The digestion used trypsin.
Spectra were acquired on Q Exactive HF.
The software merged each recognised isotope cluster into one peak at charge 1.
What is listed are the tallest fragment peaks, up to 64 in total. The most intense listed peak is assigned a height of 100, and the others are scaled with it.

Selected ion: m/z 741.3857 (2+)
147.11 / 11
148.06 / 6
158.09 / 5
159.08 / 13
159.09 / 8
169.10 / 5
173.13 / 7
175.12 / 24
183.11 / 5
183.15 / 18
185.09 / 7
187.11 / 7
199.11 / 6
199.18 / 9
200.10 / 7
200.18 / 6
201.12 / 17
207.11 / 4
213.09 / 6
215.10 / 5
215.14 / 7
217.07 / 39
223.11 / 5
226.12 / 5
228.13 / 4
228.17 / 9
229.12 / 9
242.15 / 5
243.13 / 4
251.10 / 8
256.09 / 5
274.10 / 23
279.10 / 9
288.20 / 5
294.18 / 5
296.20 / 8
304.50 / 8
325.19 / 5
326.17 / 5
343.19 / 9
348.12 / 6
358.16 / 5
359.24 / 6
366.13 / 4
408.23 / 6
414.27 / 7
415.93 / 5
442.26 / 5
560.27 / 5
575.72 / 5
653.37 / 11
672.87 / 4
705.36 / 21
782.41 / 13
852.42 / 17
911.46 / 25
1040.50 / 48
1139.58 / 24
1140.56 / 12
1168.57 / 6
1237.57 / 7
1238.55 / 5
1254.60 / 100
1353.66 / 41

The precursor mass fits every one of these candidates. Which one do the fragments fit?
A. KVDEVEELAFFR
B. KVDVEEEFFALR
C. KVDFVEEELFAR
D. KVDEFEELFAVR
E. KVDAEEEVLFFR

B: KVDVEEEFFALR. Matches (b and y ions) = 9 for A, 13 for B, 6 for C, 6 for D and 6 for E.

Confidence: 0.99
Interpreted peaks: y10 (1254.60), y8 (1040.50), y11 (1353.66), y7 (911.46), y1 (175.12), y9 (1139.58), int. VE-28 (201.12), y6 (782.41), y5 (653.37), int. VE (229.12), b2 (228.17), b3 (343.19), y10-17 (1237.57), int. VD-28 (187.11), a4 (414.27), y3 (359.24), a2 (200.18), b4 (442.26), y2 (288.20), b3-18 (325.19), b3-17 (326.17), int. VD (215.10), y1-17 (158.09)